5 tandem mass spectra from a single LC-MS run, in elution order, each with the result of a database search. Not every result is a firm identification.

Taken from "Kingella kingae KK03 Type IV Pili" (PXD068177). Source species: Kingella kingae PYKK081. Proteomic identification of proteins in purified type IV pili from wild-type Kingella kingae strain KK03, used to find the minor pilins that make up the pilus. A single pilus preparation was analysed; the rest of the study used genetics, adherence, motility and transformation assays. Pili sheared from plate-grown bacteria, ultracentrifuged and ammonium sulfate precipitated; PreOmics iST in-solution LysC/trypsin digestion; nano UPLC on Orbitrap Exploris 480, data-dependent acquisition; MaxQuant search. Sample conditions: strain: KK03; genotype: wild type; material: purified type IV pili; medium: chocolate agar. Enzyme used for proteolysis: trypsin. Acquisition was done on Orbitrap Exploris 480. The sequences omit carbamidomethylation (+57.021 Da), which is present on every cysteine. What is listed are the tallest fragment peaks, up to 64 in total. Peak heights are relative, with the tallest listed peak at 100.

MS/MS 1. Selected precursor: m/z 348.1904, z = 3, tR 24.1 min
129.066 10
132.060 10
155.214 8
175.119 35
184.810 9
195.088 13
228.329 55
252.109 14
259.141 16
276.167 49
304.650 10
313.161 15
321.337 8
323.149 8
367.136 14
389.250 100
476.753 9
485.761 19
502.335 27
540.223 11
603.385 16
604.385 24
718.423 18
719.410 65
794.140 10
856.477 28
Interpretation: AGGHDTIITR isolated at M+2, secure
Elemental formula: C43H73N15O15; Intensity explained: 59%; Protein's organism: Kingella kingae; Residues whose order the peaks leave open: A1-G2, G3-H4
Marked peaks: 129.066 is b2 | 175.119 is y1 | 195.088 is GH internal | 252.109 is GGH internal | 259.141 is y2-NH3 | 276.167 is y2 | 323.149 is b4 | 367.136 is GGHD internal | 389.250 is y3 | 476.753 is y9-NH3^2 | 502.335 is y4 | 603.385 is y5 | 604.385 is y5 M+1 | 718.423 is y6

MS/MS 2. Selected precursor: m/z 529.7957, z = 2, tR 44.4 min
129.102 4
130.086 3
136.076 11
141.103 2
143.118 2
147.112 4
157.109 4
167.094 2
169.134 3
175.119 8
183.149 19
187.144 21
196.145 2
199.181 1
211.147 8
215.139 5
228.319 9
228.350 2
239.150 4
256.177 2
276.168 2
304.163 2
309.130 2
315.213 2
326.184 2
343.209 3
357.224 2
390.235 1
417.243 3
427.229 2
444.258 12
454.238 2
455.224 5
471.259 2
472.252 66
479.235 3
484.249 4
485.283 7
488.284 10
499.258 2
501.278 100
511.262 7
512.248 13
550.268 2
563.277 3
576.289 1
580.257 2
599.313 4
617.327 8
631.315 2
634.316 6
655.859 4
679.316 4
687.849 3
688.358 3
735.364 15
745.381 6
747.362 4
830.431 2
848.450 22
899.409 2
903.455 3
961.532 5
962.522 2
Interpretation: PLLTAGTETR, secure
Elemental formula: C45H79N13O16; Intensity explained: 20%; Residues whose order the peaks leave open: G6-E8
Marked peaks: 157.109 is y1-H2O | 175.119 is y1 | 183.149 is a2 | 211.147 is b2 | 276.168 is y2 | 563.277 is y5 | 634.316 is y6 | 735.364 is y7 | 830.431 is y8-H2O | 848.450 is y8 | 961.532 is y9

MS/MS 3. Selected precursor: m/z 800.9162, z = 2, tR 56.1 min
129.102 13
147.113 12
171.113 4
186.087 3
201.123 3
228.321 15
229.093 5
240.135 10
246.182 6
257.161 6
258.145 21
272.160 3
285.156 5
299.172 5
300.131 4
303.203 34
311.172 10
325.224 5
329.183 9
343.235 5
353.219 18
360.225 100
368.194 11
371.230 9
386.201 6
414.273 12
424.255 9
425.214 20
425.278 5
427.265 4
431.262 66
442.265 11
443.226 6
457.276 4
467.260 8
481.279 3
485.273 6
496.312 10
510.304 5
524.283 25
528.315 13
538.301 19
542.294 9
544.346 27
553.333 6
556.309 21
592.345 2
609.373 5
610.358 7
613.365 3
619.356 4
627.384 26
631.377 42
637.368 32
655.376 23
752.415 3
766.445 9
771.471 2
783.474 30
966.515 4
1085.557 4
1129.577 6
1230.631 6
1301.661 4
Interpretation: QGIATYDVNVAGHVR isolated at M+1, favoured
Marked peaks: 186.087 is b2 | 257.161 is y2-NH3 | 299.172 is b3 | 752.415 is y7 | 966.515 is y9 | 1129.577 is y10 | 1230.631 is y11 | 1301.661 is y12

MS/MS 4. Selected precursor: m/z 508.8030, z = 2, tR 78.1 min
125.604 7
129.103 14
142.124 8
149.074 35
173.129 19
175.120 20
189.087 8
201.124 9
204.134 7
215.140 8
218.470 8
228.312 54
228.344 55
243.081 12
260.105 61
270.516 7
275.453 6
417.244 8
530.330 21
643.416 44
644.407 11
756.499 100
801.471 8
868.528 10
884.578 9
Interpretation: MQIILLER isolated at M+1, secure
Elemental formula: C45H82N12O12S; Intensity explained: 48%; Protein's organism: Kingella kingae; Residues whose order the peaks leave open: M1-Q2, L6-E7
Marked peaks: 175.120 is y1 | 243.081 is b2-NH3 | 260.105 is b2 | 417.244 is y3 | 530.330 is y4 | 643.416 is y5 | 756.499 is y6

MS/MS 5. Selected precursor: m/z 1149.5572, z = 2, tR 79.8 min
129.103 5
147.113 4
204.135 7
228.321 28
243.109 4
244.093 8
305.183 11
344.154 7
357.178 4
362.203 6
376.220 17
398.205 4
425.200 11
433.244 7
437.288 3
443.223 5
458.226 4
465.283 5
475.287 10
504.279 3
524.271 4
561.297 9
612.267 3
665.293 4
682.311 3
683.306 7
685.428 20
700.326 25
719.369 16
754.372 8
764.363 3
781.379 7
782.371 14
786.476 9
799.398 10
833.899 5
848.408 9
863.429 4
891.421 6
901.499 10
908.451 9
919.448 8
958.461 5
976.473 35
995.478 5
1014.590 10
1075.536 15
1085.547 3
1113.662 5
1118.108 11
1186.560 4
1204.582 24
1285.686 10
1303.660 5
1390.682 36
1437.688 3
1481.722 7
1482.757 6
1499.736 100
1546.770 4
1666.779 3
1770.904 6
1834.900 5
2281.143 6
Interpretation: STGVDEYNM[Oxidation]GDVLDTPIVATGK, probable
Elemental formula: C97H156N24O38S; Intensity explained: 19%; Residues whose order the peaks leave open: S1-Y7, N8-M9, G10-D11, P16-I17
Marked peaks: 129.103 is y1-H2O | 147.113 is y1 | 204.135 is y2 | 305.183 is y3 | 376.220 is y4 | 475.287 is y5 | 685.428 is y7 | 786.476 is y8 | 901.499 is y9 | 1014.590 is y10 | 1113.662 is y11 | 1285.686 is y13 | 1546.770 is y15